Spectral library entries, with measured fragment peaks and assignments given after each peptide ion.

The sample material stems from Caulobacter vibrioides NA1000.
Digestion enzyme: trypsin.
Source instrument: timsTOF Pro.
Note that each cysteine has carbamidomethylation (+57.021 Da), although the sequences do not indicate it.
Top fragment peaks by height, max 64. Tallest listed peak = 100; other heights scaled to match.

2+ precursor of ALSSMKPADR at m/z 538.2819
226.152; I=4 [internal KP]
227.099; I=3
260.085; I=4
268.089; I=6
268.096; I=4
272.157; I=4 [b3]
288.100; I=3
294.125; I=4
294.166; I=4
295.175; I=4
323.169; I=10
341.132; I=3
341.185; I=4 [b4-H2O]
344.155; I=3 [y3-NH3]
348.182; I=4
354.138; I=3
359.171; I=3
375.128; I=3
397.226; I=6
398.205; I=7
402.693; I=4
402.708; I=8 [y7^2+]
434.207; I=5 [internal SSMK]
436.752; I=4
438.212; I=3
440.224; I=9 [y4-H2O]
441.220; I=5
442.206; I=7
448.750; I=4
451.206; I=3
455.765; I=5
456.222; I=3
458.234; I=66 [y4]
467.233; I=5
472.223; I=3 [b5-H2O]
473.256; I=3
479.721; I=5
513.244; I=5
514.217; I=4
515.284; I=3
520.264; I=4
520.733; I=3
528.772; I=5
528.787; I=4
529.276; I=12 [parent-H2O^2+]
560.354; I=3
570.309; I=3
586.331; I=42 [y5]
601.324; I=4
647.352; I=3
657.351; I=3
661.307; I=4
716.388; I=3
717.367; I=24
717.373; I=15 [y6]
804.400; I=21 [y7]
830.399; I=4
850.405; I=3
857.408; I=5
875.455; I=10
891.434; I=100 [y8]
901.434; I=3 [b9]
1004.517; I=22 [y9]
1076.565; I=34
Confidence: secure

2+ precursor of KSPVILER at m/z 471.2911
209.138; I=4
231.150; I=2
234.169; I=3
258.140; I=3
266.153; I=3
277.114; I=2
283.178; I=2
332.198; I=2
341.182; I=2
363.778; I=2
372.186; I=2
374.178; I=3
391.237; I=2
397.249; I=2
398.740; I=2
400.221; I=4 [y3-NH3]
412.261; I=4 [b4]
417.246; I=11 [y3]
422.751; I=2
444.253; I=2
451.179; I=2
451.193; I=3
453.773; I=2
457.264; I=2
459.258; I=4
462.296; I=4
462.777; I=3 [parent-NH3^2+]
463.792; I=2
487.259; I=2
489.289; I=2
502.268; I=2
516.280; I=3
516.294; I=2
518.299; I=3
530.273; I=3
530.328; I=28 [y4]
546.307; I=2
556.290; I=2
569.145; I=2
574.279; I=2
585.284; I=2
625.286; I=2
629.398; I=22 [y5]
630.385; I=2
632.307; I=2
651.865; I=2
686.867; I=2
688.399; I=3
713.402; I=3
716.394; I=8
726.449; I=100 [y6]
731.426; I=4
757.464; I=2
773.912; I=4
796.450; I=2 [y7-NH3]
813.485; I=44 [y7]
820.964; I=3
822.460; I=7
822.464; I=4
844.518; I=2
878.470; I=3
879.956; I=4
931.549; I=4
941.577; I=14 [parent]
Confidence: secure

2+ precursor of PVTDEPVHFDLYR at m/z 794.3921
298.173; I=2 [b3]
338.179; I=2 [y2]
395.187; I=2 [b4-H2O]
413.201; I=2 [b4]
451.264; I=5 [y3]
514.248; I=3 [a5]
542.244; I=8 [b5]
566.293; I=3 [y4]
713.360; I=3 [y5]
738.364; I=3 [b7]
850.419; I=4 [y6]
875.423; I=2 [b8]
949.485; I=1 [y7]
1046.541; I=14 [y8]
1137.522; I=1 [b10]
1157.575; I=4 [y9-H2O]
1175.585; I=5 [y9]
1290.614; I=2 [y10]
1391.657; I=15 [y11]
1490.729; I=3 [y12]
1569.772; I=5
1587.778; I=100 [parent]
1589.859; I=2
Confidence: secure

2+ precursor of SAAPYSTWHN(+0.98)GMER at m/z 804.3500
348.147; I=3
373.155; I=2
414.199; I=2
431.186; I=2
462.235; I=2 [a5]
462.276; I=2
489.208; I=2
490.228; I=2 [b5]
492.221; I=2 [y4]
519.253; I=2
541.237; I=2
547.262; I=1
607.252; I=9 [y5]
617.274; I=2
633.781; I=2
641.279; I=2 [y10^2+]
680.784; I=2 [y11-H2O^2+]
681.793; I=2
687.282; I=2
689.791; I=14 [y11^2+]
716.816; I=2
717.308; I=1
721.815; I=2
725.305; I=3 [y12^2+]
725.419; I=2
732.340; I=2
744.311; I=9 [y6]
744.356; I=3
745.279; I=2
747.312; I=1
783.312; I=1
794.824; I=2
795.338; I=1 [parent-H2O^2+]
796.325; I=2
807.905; I=2
813.890; I=2
815.399; I=2
823.341; I=1
842.435; I=1
843.428; I=2
846.406; I=2
917.427; I=2
930.386; I=3 [y7]
932.398; I=5
962.406; I=2
974.455; I=2
1001.445; I=3 [b9]
1003.435; I=2
1023.406; I=2
1031.457; I=2 [y8]
1032.443; I=3
1046.479; I=2
1048.468; I=5
1058.032; I=2
1085.482; I=1
1119.469; I=3
1153.943; I=2
1175.503; I=2
1176.530; I=6
1265.408; I=1
1357.646; I=1
1379.590; I=17
1489.625; I=6
1607.693; I=100 [parent]
Confidence: secure